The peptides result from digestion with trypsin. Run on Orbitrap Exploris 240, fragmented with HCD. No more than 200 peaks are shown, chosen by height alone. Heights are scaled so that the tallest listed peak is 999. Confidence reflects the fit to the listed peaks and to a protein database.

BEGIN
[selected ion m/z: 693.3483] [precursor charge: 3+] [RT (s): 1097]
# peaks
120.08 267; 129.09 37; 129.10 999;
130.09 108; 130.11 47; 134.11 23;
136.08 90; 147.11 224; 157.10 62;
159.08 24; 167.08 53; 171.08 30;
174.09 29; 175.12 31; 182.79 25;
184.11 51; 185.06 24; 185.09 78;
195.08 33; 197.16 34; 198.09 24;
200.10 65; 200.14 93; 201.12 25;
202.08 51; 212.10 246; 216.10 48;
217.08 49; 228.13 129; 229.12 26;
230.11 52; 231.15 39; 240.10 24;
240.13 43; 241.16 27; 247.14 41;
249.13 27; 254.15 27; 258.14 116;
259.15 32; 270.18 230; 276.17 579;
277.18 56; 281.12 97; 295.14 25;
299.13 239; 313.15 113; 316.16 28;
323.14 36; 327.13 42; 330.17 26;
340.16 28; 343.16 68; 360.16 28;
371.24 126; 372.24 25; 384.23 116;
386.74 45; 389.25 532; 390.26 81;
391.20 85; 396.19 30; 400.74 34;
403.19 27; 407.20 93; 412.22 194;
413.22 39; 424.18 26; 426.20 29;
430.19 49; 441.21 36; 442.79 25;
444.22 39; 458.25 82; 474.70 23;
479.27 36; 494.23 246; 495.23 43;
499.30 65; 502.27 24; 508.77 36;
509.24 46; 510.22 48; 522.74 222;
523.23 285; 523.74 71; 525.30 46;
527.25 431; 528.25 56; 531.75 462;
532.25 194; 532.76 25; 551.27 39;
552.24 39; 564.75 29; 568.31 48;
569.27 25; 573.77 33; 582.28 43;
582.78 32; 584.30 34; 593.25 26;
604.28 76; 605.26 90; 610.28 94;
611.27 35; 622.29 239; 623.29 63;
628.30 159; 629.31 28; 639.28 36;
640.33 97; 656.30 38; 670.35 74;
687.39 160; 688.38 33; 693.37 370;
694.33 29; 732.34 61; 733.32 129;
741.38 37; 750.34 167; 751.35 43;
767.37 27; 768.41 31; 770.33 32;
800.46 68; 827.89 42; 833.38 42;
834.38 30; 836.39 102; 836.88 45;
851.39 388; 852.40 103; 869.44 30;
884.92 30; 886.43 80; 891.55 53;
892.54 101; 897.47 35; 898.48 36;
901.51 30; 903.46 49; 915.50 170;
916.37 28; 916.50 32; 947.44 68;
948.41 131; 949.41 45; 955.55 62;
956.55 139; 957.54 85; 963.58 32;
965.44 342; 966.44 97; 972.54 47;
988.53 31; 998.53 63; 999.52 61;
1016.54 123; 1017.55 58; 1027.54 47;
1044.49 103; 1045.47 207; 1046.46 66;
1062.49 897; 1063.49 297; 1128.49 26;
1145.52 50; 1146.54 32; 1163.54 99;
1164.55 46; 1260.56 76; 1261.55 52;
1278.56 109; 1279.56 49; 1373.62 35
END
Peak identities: 147.11 y1, 228.13 y5++, 800.46 y8, 400.74 y8++, 915.50 y9, 458.25 y9++, 1016.54 y10, 508.77 y10++, 1062.49 b9, 531.75 b9++, 1163.54 b10, 1278.56 b11, 129.10 y1-H2O, 130.09 y1-NH3, 897.47 y9-H2O, 898.48 y9-NH3, 998.53 y10-H2O, 1045.47 b9-NH3, 522.74 b9-H2O++, 523.23 b9-NH3++, 1145.52 b10-H2O, 1260.56 b11-H2O, 212.10 internal GPG, 254.15 internal VPG, 120.08 immonium F, 136.08 immonium Y, 130.11 y1-H2O 13C, 523.74 b9-NH3++ 13C, 532.25 b9++ 13C, 916.50 y9 13C, 999.52 y10-H2O 13C, 1017.55 y10 13C, 1046.46 b9-NH3 13C, 1063.49 b9 13C, 1164.55 b10 13C, 1279.56 b11 13C
Leading candidate: HAYGDQYRATDFVVPGPGK (likely, 65%)